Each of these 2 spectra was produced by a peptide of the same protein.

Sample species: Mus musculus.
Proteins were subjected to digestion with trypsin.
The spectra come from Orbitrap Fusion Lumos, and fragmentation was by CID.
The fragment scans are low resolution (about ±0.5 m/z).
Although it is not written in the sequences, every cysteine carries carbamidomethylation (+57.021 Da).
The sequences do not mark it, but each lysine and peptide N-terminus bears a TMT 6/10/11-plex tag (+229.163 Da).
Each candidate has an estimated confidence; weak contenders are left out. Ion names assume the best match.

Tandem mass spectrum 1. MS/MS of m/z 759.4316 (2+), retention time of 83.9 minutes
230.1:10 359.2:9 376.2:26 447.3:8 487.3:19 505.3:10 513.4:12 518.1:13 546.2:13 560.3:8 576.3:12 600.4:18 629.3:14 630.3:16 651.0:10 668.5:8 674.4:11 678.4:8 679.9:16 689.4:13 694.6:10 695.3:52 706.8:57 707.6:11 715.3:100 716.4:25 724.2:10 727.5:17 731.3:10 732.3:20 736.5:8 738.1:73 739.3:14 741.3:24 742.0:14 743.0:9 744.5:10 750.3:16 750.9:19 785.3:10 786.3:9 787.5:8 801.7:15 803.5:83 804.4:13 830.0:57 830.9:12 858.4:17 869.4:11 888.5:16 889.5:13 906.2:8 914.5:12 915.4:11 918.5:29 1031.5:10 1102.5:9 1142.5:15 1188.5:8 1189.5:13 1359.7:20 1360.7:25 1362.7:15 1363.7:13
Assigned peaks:
359.2 → b1
376.2 → y1
487.3 → b2
505.3 → y2
576.3 → y3
600.4 → b3
689.4 → y4
715.3 → b4
716.4 → b4 isotope
750.3 → prec-H2O^2+
803.5 → y5
804.4 → y5 isotope
918.5 → y6
1031.5 → y7
1142.5 → b8
Call: EQLDNIAEK
Estimated probability: 99%

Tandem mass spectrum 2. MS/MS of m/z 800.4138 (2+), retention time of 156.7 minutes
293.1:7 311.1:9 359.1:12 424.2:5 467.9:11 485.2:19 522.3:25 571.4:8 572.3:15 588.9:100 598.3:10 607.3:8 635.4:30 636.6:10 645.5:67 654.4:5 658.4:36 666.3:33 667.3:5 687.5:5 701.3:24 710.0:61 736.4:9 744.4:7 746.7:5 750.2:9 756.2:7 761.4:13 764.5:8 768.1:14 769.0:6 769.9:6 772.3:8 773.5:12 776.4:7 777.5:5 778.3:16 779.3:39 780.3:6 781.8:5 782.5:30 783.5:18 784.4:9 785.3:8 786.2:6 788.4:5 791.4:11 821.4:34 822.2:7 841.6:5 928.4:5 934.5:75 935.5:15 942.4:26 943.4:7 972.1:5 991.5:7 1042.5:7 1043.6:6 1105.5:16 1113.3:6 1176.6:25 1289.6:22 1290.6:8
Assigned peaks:
293.1 → y2-H2O
311.1 → y2
424.2 → y3
658.4 → b5
666.3 → y6
667.3 → y6 isotope
761.4 → y7-H2O
779.3 → y7
780.3 → y7 isotope
791.4 → prec-H2O^2+
821.4 → b6
822.2 → b6 isotope
934.5 → b7
935.5 → b7 isotope
942.4 → y8
943.4 → y8 isotope
991.5 → b8
1105.5 → b9
1176.6 → b10
1289.6 → b11
1290.6 → b11 isotope
Call: GGSQVYIGNALEY
Estimated probability: 99%

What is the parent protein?
Collagen alpha-3(VI) chain (Col6a3, E9PWQ3).